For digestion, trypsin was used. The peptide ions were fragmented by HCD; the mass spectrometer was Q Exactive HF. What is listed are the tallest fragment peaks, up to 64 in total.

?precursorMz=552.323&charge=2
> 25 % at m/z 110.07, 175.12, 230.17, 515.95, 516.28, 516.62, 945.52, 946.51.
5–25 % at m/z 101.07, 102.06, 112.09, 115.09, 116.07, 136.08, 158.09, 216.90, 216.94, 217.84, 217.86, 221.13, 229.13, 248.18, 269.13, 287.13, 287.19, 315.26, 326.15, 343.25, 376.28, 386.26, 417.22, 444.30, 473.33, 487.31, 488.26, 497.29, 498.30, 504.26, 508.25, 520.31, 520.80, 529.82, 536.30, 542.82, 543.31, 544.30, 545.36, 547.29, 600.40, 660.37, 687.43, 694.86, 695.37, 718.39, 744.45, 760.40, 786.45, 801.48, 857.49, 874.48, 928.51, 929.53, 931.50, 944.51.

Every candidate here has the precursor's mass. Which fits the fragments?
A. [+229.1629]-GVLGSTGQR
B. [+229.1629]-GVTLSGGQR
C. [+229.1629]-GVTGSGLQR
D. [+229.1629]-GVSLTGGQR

B, [+229.1629]-GVTLSGGQR. Ion types: b and y; matched: 7 for A, 12 for B, 7 for C and 9 for D.

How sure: near certain
Marked peaks: imm Q at 101.07, imm R-NH3 at 112.09, y1-NH3 at 158.09, y1 at 175.12, tag ion at 230.17, b1 at 287.19, b2 at 386.26, y4 at 417.22, b3 at 487.31, y5 at 504.26, parent-H2O 2+ at 543.31, b4 at 600.40, b5 at 687.43, y7 at 718.39, b6 at 744.45, b7 at 801.48, b8 at 929.53